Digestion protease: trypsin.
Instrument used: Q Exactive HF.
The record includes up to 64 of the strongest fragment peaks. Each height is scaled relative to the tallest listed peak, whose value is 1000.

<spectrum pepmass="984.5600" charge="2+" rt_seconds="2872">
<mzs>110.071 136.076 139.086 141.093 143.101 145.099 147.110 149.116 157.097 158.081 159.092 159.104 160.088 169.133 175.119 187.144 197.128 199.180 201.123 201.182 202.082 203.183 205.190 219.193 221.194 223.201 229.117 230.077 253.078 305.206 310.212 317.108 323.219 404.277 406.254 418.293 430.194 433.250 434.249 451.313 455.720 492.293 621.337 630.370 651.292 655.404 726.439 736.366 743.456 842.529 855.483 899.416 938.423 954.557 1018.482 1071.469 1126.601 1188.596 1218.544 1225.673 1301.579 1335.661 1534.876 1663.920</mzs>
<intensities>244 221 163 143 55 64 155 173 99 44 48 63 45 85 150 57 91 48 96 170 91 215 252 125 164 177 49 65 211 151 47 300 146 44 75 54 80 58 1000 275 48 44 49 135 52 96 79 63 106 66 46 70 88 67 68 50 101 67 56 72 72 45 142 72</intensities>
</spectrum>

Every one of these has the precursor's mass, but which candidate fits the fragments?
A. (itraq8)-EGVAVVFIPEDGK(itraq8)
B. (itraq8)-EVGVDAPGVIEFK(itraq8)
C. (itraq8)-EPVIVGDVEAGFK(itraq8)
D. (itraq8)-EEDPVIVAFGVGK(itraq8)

Choose C, (itraq8)-EPVIVGDVEAGFK(itraq8). Matched b and y ion counts: 3 for A, 3 for B, 12 for C and 3 for D.

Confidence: near certain
Ion assignments:
ion	m/z
b1	434.249
y1	451.313
y12	1534.876
b3	630.370
b4	743.456
y8	1126.601
y3	655.404
y4	726.439
a1	406.254
y9	1225.673
y6	954.557
b5	842.529
internal-PVI	310.212
y5	855.483